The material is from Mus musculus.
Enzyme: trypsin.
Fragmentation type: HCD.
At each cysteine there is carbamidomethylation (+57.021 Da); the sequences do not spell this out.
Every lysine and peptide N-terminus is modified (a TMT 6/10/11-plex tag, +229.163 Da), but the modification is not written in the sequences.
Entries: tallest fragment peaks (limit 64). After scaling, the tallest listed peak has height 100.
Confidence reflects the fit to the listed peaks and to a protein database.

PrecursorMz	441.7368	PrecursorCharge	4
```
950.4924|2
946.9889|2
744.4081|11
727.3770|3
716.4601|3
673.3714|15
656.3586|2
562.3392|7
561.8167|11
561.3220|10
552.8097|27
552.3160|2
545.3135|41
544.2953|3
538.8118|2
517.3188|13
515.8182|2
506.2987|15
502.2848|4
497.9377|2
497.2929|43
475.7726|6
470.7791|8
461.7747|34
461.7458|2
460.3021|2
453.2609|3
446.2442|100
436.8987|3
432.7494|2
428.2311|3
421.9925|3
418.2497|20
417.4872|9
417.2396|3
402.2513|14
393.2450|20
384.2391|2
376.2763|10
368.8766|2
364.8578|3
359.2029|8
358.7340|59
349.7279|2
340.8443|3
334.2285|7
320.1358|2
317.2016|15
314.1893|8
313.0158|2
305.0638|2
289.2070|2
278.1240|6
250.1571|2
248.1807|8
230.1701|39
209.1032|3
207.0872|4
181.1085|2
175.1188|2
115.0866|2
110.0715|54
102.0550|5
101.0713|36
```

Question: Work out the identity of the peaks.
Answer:
| m/z | ion |
|---|---|
| 376.28 | y1 +K |
| 716.46 | y4 +PSR |
| 358.73 | y4(2+) |
| 340.84 | y6(3+) +HS[Phospho] |
| 317.20 | b1 +S |
| 446.24 | b2 +E |
| 545.31 | b3 +V |
| 673.37 | b4 +Q |
| 744.41 | b5 +A |
| 349.73 | y4-18(2+) |
| 393.25 | y5-98(2+) |
| 461.77 | y6-98(2+) |
| 497.29 | y7-98(2+) |
| 561.32 | y8-98(2+) |
| 428.23 | b2-18 |
| 727.38 | b5-17 |
| 950.49 | b7-98 |
| 289.21 | a1 |
| 418.25 | a2 |
| 517.32 | a3 |
| 417.24 | parent-98(4+) |
| 181.11 | internal AH-28 |
| 209.10 | internal AH |
| 305.06 | internal HS[Phospho] |
| 101.07 | imm. Q |
| 102.06 | imm. E |
| 110.07 | imm. H |
| 230.17 | tag ion |

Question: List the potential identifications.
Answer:
1. SEVQAHS[Phospho]PSRK (99%)

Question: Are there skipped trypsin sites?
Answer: Missed sites: 1, after R10.

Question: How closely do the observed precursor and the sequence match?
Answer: Error in ppm: +2.7 (calculated m/z 441.7356).

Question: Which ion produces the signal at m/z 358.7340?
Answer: At m/z 358.7340 the ion is y4(2+), which denotes the last 4 residues (PSRK), charge 2+.

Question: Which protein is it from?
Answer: Microtubule-associated protein 2 (Map2, P20357), residues 1479 to 1489.